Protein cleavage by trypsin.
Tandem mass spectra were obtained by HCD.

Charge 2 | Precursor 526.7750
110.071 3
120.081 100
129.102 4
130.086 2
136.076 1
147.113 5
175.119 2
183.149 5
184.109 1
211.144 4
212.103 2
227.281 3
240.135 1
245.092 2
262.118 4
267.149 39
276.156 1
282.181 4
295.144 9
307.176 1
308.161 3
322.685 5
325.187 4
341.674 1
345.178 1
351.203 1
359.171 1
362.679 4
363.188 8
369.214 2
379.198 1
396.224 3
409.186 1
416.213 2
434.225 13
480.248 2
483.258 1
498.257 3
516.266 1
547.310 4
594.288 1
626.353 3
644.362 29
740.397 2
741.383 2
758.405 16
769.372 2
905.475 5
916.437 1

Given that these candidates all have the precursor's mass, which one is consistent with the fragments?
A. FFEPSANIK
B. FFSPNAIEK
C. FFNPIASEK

C; FFNPIASEK. The b and y ion matches total 4 for A, 5 for B and 11 for C.

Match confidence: secure
Assignments:
m/z 120.081: F immonium
m/z 267.149: a2
m/z 644.362: y6
m/z 758.405: y7
m/z 434.225: y4
m/z 295.144: b2
m/z 363.188: y3
m/z 905.475: y8
m/z 322.685: y6 2+
m/z 183.149: internal PI-CO
m/z 147.113: y1
m/z 262.118: internal FN
m/z 282.181: internal PIA
m/z 547.310: y5
m/z 129.102: y1-H2O
m/z 211.144: internal PI
m/z 325.187: internal NPI
m/z 396.224: internal NPIA
m/z 626.353: y6-H2O
m/z 498.257: internal PIASE
m/z 130.086: y1-NH3
m/z 212.103: internal NP
m/z 416.213: y4-H2O
m/z 741.383: y7-NH3
m/z 369.214: internal PIAS
m/z 740.397: y7-H2O
m/z 276.156: y2
m/z 409.186: b3
m/z 184.109: internal NP-CO
m/z 345.178: y3-H2O
m/z 359.171: internal FNP